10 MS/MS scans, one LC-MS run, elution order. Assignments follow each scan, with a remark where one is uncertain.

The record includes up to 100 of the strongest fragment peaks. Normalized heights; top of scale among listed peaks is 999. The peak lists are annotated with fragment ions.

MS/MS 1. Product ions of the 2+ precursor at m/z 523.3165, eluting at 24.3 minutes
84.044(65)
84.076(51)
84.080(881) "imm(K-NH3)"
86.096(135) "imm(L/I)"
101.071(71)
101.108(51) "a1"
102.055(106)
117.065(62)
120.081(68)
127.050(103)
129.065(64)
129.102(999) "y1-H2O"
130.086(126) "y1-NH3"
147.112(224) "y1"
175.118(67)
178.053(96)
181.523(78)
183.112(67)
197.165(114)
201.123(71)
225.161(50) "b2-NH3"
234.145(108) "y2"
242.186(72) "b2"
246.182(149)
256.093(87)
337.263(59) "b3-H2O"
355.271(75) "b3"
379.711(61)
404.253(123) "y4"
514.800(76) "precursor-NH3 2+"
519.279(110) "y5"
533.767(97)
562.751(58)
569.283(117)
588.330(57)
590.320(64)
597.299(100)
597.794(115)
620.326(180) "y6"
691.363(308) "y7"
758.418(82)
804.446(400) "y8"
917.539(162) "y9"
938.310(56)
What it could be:
1) KLIATN(deam)GLSK, secure, 99%
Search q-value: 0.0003 | Organism: Pisum sativum

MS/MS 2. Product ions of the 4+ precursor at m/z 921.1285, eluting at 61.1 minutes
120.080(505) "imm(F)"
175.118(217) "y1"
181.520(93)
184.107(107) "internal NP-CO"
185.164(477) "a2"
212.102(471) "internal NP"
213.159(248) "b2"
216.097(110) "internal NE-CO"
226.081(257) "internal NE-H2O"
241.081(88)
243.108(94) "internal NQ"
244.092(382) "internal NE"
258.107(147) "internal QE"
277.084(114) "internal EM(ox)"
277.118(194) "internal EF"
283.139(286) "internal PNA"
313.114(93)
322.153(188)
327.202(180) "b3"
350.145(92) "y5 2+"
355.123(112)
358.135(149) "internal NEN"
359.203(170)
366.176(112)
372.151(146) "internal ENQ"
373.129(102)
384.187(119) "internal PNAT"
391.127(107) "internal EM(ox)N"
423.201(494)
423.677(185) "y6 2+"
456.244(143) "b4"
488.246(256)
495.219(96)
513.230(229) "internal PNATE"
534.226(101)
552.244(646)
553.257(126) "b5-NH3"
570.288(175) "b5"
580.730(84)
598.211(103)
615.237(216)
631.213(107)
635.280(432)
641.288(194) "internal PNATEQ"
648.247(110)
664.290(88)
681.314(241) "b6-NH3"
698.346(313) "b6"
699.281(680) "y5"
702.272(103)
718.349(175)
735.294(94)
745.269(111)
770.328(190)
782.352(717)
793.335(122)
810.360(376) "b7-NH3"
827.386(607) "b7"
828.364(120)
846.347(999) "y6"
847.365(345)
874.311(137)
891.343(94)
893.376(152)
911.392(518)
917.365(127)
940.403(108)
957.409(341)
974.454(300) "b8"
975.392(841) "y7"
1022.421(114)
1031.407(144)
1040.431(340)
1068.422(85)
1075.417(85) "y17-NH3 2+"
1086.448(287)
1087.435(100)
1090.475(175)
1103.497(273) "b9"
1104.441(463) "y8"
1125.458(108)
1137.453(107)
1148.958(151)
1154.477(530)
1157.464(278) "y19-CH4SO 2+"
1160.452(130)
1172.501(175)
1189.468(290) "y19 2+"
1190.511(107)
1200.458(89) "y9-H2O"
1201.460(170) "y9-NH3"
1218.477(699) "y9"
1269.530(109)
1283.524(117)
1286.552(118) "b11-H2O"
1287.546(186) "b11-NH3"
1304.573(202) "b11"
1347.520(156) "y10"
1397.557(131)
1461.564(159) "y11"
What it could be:
1) VLNENQEFESNPNATEQEM(ox)NENEEFM(diox)ETMR, uncertain, 60%
2) VLNENQEFESNPNATEQEM(ox)NENEEFMETM(diox)R, outside chance, 25%
The peaks do not settle the modification site.
Organism: Pisum sativum

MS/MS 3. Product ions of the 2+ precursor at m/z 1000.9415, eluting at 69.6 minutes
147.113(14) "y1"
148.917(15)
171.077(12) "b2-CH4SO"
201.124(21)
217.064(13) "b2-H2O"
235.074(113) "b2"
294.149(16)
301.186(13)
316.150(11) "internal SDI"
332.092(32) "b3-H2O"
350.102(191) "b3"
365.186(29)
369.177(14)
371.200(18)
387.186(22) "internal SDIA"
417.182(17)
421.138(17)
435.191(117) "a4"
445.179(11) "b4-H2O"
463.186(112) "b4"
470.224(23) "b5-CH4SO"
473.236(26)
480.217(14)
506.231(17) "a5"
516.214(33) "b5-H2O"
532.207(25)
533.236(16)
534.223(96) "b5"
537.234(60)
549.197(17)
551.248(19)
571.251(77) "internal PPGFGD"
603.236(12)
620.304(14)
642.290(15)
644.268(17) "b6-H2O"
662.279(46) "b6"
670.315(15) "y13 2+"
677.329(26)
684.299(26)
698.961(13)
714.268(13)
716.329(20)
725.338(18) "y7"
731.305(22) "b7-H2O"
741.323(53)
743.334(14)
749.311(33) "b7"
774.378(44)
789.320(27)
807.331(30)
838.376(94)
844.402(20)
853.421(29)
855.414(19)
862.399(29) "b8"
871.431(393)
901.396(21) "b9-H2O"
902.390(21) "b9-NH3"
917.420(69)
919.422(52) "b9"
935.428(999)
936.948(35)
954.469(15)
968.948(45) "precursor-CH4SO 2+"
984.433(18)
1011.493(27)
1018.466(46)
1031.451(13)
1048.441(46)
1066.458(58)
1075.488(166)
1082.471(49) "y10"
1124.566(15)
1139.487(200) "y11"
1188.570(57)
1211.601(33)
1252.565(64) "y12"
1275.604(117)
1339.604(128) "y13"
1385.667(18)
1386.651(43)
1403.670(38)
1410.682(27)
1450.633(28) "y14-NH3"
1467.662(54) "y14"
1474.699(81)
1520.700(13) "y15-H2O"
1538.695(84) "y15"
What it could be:
1) M(ox)SDIAQSLGM(diox)PPGFGDAMK, favoured, 75%
2) M(ox)SDIAQSLGMPPGFGDAM(diox)K, outside chance, 10%
The peaks do not settle the modification site.
Organism: Pisum sativum

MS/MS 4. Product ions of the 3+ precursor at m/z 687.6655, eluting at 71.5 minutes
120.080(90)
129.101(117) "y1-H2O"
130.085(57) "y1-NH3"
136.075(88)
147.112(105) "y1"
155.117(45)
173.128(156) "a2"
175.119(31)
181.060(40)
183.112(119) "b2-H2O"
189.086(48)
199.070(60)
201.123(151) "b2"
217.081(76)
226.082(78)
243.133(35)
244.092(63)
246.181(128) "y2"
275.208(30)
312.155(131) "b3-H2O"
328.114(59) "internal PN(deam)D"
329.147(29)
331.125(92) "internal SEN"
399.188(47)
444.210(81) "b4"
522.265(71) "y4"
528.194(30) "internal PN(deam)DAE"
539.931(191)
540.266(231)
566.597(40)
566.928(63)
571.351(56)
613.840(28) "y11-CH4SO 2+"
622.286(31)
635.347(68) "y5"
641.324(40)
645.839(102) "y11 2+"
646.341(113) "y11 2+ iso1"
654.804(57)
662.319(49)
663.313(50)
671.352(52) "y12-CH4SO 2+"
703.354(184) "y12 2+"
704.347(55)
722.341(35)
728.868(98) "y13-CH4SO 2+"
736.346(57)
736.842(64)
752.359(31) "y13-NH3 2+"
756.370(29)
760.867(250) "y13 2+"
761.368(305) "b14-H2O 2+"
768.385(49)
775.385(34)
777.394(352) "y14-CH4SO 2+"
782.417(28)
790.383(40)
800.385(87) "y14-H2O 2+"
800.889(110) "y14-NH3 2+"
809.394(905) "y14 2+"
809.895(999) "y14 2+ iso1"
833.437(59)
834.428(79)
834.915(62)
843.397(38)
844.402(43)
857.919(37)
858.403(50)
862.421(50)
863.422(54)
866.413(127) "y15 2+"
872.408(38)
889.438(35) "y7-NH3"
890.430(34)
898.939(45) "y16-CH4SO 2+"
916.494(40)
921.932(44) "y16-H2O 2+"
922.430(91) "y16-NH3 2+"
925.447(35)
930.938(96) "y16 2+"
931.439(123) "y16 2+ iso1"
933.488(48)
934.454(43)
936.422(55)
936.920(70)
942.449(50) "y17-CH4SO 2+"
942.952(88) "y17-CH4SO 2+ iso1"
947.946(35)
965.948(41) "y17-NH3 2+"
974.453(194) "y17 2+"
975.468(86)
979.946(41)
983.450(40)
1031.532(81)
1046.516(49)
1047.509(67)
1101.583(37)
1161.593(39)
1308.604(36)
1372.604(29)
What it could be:
1) LSENPN(deam)DAEALRDLM(ox)EVK, secure, 99%
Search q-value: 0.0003 | Organism: Pisum sativum

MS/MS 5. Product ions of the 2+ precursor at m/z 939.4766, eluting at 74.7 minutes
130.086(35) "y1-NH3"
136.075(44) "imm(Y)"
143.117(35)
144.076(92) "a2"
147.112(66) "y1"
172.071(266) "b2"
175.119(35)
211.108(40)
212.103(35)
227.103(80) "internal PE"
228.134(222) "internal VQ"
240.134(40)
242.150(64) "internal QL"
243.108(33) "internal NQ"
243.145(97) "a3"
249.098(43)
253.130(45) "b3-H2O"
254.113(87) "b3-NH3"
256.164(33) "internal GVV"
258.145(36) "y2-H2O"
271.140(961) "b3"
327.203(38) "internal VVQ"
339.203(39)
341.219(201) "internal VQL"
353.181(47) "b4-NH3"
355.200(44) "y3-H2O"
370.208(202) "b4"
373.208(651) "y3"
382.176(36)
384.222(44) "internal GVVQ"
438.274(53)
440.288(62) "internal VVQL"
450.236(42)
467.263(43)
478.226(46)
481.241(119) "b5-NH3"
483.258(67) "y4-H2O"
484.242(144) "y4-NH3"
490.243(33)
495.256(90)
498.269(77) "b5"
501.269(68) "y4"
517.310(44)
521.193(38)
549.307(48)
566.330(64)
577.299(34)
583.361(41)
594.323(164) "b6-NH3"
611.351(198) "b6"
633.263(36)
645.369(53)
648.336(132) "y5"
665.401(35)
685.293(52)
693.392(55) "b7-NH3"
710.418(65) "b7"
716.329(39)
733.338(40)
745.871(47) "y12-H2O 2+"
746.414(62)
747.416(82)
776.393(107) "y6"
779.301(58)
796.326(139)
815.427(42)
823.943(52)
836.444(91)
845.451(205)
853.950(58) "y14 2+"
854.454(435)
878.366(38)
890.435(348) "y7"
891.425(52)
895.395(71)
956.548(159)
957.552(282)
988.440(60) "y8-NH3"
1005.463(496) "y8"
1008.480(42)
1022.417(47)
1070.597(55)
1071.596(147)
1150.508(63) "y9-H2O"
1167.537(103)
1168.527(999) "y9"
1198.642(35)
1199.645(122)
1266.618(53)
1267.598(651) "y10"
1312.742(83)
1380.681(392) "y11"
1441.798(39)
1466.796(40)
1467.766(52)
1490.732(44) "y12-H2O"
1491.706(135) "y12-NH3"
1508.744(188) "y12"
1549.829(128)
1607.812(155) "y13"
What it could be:
1) NGVVQLVYN(deam)NQFQPEK, favoured, 80%
2) NGVVQLVYNN(deam)QFQPEK, outside chance, 20%
The peaks do not settle the modification site.
Organism: Pisum sativum

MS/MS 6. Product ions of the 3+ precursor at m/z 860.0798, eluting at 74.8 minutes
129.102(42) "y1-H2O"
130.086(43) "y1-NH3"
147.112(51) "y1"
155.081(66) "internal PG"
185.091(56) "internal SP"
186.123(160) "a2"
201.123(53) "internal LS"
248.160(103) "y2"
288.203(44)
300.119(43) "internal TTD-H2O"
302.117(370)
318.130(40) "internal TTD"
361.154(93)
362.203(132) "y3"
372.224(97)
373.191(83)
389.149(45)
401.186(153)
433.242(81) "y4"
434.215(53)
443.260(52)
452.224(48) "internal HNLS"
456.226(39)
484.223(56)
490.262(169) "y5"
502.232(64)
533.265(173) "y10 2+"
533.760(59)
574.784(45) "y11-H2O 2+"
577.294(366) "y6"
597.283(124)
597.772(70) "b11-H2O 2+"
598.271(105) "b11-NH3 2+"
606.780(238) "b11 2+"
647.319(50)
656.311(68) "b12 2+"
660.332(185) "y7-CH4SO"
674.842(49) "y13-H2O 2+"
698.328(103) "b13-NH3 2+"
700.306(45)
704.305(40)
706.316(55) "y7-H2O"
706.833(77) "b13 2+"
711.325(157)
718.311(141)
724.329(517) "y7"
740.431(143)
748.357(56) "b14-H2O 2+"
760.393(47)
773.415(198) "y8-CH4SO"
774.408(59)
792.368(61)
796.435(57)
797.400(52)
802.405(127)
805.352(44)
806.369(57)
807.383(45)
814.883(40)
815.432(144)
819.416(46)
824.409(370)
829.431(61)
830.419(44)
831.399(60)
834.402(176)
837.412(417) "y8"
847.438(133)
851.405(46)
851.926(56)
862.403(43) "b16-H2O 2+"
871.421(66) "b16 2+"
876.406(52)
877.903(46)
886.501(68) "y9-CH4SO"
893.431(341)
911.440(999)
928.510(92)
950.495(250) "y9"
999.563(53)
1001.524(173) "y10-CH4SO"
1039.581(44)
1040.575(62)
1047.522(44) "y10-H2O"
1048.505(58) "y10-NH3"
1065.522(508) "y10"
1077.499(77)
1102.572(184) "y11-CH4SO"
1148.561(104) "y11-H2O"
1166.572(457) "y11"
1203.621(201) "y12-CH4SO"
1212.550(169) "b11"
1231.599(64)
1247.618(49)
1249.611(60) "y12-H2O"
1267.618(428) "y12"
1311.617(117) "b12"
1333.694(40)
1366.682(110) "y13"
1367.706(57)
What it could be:
1) NVM(diox)VHNLSPGMVTTDLLM(ox)SGANTK, uncertain, 40%
2) NVMVHNLSPGM(diox)VTTDLLM(ox)SGANTK, uncertain, 40%
The peaks do not settle the modification site.
Organism: Pisum sativum

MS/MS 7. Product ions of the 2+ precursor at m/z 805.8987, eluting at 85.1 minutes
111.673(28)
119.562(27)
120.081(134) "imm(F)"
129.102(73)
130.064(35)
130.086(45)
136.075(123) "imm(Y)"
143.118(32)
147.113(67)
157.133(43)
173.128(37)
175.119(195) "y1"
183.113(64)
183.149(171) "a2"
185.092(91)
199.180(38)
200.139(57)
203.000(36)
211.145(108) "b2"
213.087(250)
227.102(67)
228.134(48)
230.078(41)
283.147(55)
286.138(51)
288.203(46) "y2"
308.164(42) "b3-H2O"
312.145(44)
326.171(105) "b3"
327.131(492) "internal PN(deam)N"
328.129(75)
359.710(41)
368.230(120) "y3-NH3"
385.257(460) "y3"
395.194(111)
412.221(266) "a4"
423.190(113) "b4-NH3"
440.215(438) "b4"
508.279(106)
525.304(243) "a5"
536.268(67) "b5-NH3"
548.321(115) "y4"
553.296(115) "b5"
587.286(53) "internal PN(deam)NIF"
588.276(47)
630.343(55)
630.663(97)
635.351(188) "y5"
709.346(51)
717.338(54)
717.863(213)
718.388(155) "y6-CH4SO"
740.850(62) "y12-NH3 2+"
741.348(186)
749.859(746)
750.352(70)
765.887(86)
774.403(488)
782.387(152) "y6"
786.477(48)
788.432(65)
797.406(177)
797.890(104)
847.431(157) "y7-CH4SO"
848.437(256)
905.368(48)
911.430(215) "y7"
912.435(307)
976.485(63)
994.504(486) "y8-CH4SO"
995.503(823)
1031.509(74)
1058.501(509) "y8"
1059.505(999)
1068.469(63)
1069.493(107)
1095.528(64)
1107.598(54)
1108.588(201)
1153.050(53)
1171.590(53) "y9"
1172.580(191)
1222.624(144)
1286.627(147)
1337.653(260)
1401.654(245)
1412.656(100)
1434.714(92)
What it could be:
1) LPN(deam)NIFEM(ox)SYPLR, favoured, 65%
2) LPNN(deam)IFEM(ox)SYPLR, outside chance, 35%
The peaks do not settle the modification site.
Organism: Pisum sativum

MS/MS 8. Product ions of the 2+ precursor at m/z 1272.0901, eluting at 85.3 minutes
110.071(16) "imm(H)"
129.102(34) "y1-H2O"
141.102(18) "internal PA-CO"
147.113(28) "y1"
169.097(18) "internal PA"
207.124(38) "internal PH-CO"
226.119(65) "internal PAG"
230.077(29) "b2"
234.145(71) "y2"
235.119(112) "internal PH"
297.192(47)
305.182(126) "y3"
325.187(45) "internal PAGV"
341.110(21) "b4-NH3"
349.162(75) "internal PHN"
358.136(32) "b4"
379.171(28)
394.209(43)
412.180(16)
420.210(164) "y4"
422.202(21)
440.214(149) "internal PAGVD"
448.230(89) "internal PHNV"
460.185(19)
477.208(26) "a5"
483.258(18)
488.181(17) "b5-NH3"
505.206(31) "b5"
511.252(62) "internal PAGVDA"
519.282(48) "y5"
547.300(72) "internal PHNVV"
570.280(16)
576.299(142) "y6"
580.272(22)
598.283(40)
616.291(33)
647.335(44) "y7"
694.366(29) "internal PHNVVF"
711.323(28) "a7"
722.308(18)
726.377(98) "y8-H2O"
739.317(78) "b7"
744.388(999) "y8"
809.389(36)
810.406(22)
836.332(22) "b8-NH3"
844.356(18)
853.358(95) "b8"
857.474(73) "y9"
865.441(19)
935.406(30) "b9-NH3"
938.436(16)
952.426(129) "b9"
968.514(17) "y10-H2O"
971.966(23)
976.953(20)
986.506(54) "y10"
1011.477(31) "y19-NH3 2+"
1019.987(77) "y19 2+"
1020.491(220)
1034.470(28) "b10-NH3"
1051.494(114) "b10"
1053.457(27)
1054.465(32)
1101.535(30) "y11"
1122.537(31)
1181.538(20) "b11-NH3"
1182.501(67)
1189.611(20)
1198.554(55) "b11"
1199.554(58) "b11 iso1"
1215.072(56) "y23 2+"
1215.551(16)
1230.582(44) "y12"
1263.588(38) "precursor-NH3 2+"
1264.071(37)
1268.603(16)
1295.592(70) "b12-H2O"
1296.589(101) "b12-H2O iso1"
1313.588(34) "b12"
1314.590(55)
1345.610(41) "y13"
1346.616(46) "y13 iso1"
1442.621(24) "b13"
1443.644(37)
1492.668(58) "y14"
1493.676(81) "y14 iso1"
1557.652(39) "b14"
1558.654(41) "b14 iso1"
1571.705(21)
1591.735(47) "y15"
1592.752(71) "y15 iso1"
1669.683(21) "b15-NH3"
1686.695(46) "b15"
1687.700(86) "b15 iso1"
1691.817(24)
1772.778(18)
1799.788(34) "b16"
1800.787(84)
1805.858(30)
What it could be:
1) NN(deam)AGFPHNVVFDEDEIPAGVDASK, probable, 95%

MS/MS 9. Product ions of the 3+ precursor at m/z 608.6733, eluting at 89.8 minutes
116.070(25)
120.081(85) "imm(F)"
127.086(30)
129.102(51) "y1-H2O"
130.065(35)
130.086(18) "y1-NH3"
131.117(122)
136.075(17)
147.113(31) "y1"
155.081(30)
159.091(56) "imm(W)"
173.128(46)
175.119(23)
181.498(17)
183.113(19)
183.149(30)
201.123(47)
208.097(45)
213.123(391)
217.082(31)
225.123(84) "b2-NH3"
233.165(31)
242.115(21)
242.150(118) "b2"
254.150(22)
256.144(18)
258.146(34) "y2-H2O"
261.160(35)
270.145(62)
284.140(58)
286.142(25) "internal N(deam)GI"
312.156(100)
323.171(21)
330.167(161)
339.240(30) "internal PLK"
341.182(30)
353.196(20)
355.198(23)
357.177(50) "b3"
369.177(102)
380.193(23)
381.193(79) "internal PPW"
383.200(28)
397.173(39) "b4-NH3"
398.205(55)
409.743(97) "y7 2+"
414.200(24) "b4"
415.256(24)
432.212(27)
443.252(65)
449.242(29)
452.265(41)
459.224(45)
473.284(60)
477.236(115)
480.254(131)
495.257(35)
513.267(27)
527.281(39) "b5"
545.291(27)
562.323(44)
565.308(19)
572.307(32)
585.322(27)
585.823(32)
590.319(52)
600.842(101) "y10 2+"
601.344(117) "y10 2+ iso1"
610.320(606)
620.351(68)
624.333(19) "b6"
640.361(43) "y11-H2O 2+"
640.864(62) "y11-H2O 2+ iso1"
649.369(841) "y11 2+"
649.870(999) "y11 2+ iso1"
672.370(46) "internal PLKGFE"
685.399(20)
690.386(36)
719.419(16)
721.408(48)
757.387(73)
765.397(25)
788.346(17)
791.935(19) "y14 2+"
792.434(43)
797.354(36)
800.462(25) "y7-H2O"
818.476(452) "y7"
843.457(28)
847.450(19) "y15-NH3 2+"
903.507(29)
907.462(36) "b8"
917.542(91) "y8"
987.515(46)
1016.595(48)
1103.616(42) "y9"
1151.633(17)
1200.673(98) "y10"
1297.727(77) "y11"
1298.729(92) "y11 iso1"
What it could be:
1) LQN(deam)GIPPWVPLKGFEK, secure, 99%
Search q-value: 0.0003 | Organism: Pisum sativum

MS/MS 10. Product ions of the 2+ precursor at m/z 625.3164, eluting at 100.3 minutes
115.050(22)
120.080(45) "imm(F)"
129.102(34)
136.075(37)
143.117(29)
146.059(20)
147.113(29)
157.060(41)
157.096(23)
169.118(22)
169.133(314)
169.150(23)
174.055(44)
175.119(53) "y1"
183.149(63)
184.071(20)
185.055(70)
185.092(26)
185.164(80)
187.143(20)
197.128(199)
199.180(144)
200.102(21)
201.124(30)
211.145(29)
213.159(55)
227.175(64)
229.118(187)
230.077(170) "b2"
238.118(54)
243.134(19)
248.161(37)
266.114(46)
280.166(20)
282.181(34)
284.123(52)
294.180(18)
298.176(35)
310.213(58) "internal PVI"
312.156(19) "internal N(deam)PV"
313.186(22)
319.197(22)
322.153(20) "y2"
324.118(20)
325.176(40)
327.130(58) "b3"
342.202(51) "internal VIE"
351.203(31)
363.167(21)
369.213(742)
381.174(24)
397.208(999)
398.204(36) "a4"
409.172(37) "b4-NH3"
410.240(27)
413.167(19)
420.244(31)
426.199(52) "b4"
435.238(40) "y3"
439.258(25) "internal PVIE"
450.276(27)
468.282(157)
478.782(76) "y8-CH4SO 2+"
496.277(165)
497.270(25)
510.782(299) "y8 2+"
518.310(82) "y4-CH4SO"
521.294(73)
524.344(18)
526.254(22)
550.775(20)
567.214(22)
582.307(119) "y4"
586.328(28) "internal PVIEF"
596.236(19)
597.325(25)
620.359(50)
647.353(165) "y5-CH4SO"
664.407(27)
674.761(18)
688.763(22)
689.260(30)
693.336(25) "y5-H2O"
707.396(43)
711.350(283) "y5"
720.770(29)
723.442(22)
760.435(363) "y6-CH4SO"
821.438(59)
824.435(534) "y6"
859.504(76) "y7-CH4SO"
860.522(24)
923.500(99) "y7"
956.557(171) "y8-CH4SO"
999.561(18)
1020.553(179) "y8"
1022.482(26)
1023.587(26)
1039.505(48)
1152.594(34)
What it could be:
1) NN(deam)PVIEFLM(ox)R, probable, 85%
2) N(deam)NPVIEFLM(ox)R, outside chance, 15%
The peaks do not settle the modification site.
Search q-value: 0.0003 | Organism: Pisum sativum

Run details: Sample species: Lathyrus oleraceus. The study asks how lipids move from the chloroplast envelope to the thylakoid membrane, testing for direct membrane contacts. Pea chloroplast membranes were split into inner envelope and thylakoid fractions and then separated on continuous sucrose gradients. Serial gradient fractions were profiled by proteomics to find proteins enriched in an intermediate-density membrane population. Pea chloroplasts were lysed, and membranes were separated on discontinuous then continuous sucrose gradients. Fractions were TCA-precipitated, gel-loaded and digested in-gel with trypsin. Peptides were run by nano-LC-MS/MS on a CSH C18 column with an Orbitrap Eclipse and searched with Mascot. The sample: material: chloroplast membrane fraction; extract: sucrose gradient membrane fraction, in-gel tryptic digest. For digestion, trypsin was used. Source instrument: Orbitrap Eclipse.